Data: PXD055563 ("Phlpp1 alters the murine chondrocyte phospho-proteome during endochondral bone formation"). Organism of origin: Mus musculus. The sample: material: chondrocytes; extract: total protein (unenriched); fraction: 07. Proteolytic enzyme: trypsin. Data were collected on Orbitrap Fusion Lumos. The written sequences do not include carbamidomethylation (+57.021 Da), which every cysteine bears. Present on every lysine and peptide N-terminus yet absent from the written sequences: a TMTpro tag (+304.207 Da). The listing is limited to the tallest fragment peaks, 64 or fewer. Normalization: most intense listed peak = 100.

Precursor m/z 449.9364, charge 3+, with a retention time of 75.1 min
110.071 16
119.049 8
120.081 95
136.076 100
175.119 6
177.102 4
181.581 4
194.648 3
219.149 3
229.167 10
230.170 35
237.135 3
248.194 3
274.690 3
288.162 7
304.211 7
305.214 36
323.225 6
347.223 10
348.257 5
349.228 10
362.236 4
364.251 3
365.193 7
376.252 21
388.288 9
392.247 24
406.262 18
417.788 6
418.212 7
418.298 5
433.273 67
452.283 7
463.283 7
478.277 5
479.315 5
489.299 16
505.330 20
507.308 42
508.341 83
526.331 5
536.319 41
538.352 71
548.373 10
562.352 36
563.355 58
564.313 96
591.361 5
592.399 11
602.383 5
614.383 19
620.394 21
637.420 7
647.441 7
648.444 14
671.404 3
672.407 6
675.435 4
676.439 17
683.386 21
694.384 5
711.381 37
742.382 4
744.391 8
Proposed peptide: AGMFVSK
Estimated confidence: 95%
Chemical formula: C49[13C]14H104N10[15N]4O15S
Calculated mass: 1346.7877 Da
Error: -0.3 ppm
Bond coverage: 5 of 6
Protein match: Methionine--tRNA ligase, cytoplasmic (Mars1, Q68FL6)
Order not shown by the fragments: S6-K7
What each peak is:
  120.081 imm(F)
  305.214 tag ion
  348.257 a1+
  376.252 b1+
  433.273 b2+
  536.319 a3+
  538.352 y2+
  564.313 b3+
  620.394 y3-NH3+
  637.420 y3+
  683.386 a4+
  711.381 b4+